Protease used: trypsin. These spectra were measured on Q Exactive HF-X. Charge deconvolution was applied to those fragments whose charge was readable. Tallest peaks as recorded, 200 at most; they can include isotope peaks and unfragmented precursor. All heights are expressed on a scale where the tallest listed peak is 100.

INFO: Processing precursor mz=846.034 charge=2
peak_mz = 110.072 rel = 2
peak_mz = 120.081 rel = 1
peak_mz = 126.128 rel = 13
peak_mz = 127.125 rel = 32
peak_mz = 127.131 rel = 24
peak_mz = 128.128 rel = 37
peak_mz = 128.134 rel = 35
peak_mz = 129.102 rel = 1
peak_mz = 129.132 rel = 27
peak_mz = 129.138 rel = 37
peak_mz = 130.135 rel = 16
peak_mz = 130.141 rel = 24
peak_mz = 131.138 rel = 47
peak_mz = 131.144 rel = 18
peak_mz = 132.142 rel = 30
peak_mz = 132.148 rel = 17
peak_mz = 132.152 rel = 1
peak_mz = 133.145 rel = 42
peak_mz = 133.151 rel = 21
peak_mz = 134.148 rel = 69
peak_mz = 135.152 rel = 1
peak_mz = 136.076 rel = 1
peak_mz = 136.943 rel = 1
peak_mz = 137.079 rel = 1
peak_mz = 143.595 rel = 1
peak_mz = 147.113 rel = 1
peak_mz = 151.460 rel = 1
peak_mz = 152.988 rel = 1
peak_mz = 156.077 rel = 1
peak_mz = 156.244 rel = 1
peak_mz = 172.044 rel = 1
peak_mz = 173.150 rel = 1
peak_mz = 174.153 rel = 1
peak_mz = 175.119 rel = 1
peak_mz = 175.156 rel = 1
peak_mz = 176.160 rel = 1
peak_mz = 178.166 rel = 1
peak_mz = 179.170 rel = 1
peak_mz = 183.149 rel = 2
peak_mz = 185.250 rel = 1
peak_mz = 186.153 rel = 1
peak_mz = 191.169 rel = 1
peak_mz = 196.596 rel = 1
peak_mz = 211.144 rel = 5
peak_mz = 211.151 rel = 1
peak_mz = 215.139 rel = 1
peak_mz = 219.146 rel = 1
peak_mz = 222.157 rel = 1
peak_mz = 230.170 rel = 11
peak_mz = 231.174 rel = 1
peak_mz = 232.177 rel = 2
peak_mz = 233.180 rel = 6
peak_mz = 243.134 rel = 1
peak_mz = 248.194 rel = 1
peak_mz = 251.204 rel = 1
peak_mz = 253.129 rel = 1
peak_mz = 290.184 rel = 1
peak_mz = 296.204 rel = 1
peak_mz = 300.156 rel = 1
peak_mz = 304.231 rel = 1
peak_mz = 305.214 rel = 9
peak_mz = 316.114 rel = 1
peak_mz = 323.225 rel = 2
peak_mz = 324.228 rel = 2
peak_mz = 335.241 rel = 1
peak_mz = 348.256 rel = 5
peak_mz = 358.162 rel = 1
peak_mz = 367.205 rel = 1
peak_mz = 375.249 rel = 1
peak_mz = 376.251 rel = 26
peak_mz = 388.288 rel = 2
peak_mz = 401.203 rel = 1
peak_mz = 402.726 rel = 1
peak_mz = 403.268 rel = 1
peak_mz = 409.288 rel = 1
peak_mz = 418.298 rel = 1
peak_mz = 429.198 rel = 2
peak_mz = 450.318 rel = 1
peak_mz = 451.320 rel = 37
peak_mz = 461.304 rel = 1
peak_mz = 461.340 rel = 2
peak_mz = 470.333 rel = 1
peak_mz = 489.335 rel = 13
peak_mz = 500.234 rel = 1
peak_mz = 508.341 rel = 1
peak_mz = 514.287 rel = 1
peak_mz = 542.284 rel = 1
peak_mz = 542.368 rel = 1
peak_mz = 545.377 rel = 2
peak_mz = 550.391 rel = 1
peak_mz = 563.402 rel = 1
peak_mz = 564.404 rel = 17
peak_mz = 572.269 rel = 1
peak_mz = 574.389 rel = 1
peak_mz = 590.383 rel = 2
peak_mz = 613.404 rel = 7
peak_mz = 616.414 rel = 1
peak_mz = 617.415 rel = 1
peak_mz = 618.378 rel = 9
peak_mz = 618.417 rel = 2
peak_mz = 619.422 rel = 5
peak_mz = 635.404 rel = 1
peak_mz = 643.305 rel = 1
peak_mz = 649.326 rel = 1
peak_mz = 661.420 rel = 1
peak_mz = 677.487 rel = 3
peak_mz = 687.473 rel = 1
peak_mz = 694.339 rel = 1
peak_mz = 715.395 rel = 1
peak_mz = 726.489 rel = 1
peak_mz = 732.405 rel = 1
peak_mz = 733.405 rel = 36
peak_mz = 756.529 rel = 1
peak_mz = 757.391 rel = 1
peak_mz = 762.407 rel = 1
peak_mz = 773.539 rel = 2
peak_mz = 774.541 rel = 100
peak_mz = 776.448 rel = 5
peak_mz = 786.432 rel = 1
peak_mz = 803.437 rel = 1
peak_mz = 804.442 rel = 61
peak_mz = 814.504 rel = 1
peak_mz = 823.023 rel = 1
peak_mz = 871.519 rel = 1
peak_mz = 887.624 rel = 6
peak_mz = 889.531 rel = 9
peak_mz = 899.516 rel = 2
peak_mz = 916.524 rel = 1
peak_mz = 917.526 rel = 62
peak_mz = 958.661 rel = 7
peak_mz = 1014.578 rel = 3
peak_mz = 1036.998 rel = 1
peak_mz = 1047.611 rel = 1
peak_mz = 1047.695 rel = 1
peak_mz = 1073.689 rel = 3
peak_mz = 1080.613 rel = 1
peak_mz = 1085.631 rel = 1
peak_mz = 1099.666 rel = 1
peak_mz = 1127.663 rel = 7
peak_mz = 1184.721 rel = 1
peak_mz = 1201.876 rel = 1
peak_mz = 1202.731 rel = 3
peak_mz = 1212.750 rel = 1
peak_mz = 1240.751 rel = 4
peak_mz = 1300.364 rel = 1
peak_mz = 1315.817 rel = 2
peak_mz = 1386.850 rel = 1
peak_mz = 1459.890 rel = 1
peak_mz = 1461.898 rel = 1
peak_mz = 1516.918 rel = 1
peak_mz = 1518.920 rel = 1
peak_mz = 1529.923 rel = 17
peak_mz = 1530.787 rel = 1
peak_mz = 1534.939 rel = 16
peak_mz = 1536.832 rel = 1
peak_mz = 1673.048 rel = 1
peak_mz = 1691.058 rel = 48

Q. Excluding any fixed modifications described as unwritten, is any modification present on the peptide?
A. Yes, modified as follows: a TMTpro tag on the N-terminus and a TMTpro tag on K10.

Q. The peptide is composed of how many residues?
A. Residues: 10.

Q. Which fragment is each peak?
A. 451.32 -> y1+ +K[+304.2071], 564.40 -> y2+ +I, 677.49 -> y3+ +L, 774.54 -> y4+ +P, 887.62 -> y5+ +I, 958.66 -> y6+ +A, 1073.69 -> y7+ +D, 1202.73 -> y8+ +E, 1315.82 -> y9+ +I, 376.25 -> b1+ +[+304.2071]-A, 489.34 -> b2+ +I, 618.38 -> b3+ +E, 733.41 -> b4+ +D, 804.44 -> b5+ +A, 917.53 -> b6+ +I, 1014.58 -> b7+ +P, 1127.66 -> b8+ +L, 1240.75 -> b9+ +I, 756.53 -> y4-H2O+, 1184.72 -> y8-H2O+, 715.40 -> b4-H2O+, 786.43 -> b5-H2O+, 899.52 -> b6-H2O+, 348.26 -> a1+, 461.34 -> a2+, 590.38 -> a3+, 776.45 -> a5+, 889.53 -> a6+, 1099.67 -> a8+, 1212.75 -> a9+, 1691.06 -> p+, 183.15 -> internal-IP-CO, 211.14 -> internal-IP, 215.14 -> internal-IE-CO, 243.13 -> internal-IE, 300.16 -> internal-DAI, 316.11 -> internal-EDA, 324.23 -> internal-IPL, 358.16 -> internal-IED, 429.20 -> internal-IEDA, 305.21 -> intact tag, 126.13 -> tag reporter, 127.13 -> tag reporter, 127.13 -> tag reporter, 128.13 -> tag reporter, 128.13 -> tag reporter, 129.13 -> tag reporter, 129.14 -> tag reporter, 130.14 -> tag reporter, 130.14 -> tag reporter, 131.14 -> tag reporter, 131.14 -> tag reporter, 132.14 -> tag reporter, 132.15 -> tag reporter, 132.15 -> tag reporter, 133.15 -> tag reporter, 133.15 -> tag reporter, 134.15 -> tag reporter, 135.15 -> tag reporter

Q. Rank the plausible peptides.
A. [+304.2071]-AIEDAIPLIK[+304.2071]
Assignment confidence: near certain

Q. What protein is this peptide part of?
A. Alpha-2-macroglobulin-like protein 1 (LOC103063139, A0A9F5J6T7), residues 161 to 170.

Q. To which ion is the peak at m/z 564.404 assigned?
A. For m/z 564.404, the assignment is y2+: the last 2 residues (IK), charge 1+.

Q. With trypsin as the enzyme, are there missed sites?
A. Zero.

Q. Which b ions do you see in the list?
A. b1, b2, b3, b4, b5, b6, b7, b8 and b9.